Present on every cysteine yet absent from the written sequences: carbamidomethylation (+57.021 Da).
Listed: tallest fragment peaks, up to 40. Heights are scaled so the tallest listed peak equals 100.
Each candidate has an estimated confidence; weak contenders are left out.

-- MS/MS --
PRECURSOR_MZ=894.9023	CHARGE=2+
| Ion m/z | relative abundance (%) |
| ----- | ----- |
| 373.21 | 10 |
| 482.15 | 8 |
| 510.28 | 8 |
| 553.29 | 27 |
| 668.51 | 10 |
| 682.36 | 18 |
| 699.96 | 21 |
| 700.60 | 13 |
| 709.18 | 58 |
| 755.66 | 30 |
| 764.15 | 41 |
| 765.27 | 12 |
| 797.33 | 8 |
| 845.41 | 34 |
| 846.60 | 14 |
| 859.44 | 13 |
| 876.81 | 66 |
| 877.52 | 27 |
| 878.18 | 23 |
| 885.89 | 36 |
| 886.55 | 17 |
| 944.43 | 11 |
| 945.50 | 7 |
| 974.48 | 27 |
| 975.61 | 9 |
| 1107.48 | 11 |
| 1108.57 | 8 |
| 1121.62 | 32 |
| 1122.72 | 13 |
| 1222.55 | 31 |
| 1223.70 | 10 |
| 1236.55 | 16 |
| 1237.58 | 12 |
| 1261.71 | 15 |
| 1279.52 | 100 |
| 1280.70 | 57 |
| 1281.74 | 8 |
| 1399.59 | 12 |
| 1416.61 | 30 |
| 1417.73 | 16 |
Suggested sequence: [Delta:H(2)C(2)]-FAQHGTFEYEYSQR
Certainty: favoured
Precursor neutral mass: 1787.790 Da
Fragment assignments: 553.29 is y4 | 682.36 is y5 | 845.41 is y6 | 974.48 is y7 | 1121.62 is y8 | 1222.55 is y9 | 1279.52 is y10 | 1416.61 is y11 | 709.18 is y11++ | 373.21 is b3 | 510.28 is b4 | 668.51 is b6 | 944.43 is b8 | 1107.48 is b9 | 1236.55 is b10 | 1399.59 is b11 | 699.96 is y11-H2O++ | 797.33 is b7-H2O | 885.89 is precursor-H2O++ | 846.60 is y6 iso1 | 945.50 is b8 iso1 | 975.61 is y7 iso1 | 1108.57 is b9 iso1 | 1122.72 is y8 iso1 | 1223.70 is y9 iso1 | 1237.58 is b10 iso1 | 1280.70 is y10 iso1 | 1417.73 is y11 iso1

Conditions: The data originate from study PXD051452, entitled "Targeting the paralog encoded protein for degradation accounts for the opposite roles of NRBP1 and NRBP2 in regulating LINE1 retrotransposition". The origin of the sample is Homo sapiens. The study asks how the paralogous pseudokinases NRBP1 and NRBP2 regulate LINE1 retrotransposition. Endogenous NRBP1/2 was immunoprecipitated from MCF-7 cells with an antibody recognising both proteins and compared with a normal rabbit IgG control, in three replicates, to define the interactome. Sample details: strain: MCF-7; material: cells; extract: immunoprecipitate, in-gel trypsin digest. Digested with trypsin. Low-resolution MS/MS; allow 0.5 m/z on fragment masses.